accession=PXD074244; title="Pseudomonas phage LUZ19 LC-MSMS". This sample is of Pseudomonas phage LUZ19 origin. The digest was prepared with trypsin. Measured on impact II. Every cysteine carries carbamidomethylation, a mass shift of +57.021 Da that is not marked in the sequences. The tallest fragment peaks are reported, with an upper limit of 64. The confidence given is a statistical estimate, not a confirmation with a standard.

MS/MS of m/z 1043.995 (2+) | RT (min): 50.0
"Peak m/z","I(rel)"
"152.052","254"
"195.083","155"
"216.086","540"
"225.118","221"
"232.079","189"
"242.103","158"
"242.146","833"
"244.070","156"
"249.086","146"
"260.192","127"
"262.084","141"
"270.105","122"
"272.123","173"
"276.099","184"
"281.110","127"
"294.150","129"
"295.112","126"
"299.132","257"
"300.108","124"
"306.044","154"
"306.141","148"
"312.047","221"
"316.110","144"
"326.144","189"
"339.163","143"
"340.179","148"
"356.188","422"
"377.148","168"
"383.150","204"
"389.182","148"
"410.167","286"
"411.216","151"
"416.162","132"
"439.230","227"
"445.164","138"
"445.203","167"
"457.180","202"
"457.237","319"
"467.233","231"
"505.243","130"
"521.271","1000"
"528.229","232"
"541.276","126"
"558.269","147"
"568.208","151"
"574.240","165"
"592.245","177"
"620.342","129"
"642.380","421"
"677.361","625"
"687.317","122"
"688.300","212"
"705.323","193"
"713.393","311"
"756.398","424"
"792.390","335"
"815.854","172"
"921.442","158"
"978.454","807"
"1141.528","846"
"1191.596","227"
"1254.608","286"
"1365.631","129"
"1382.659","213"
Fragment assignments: {"260.19": "y2 +LK", "521.27": "y4 +CT", "620.34": "y5 +V", "677.36": "y6 +G", "792.39": "y7 +N[+0.9840]", "921.44": "y8 +E", "978.45": "y9 +G", "1141.53": "y10 +Y", "1254.61": "y11 +L", "1382.66": "y12 +Q", "242.15": "b2 +LQ", "356.19": "b3 +N", "457.24": "b4 +T", "705.32": "b6 +TM[+15.9949]", "1365.63": "y12-NH3", "339.16": "b3-NH3", "439.23": "b4-H2O", "687.32": "b6-H2O", "688.30": "b6-NH3", "262.08": "internal-CT", "272.12": "internal-N[+0.9840]GV", "276.10": "internal-M[+15.9949]Q", "377.15": "internal-TM[+15.9949]Q", "389.18": "internal-M[+15.9949]QL", "445.20": "internal-QNTT"}
Candidates, best first:
  LQNTTM[+15.9949]QLYGEN[+0.9840]GVCTLK [99%]
Bond coverage: 13 of 17; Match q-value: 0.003; Protein match: Phage particle protein (gp38, A9J7C7)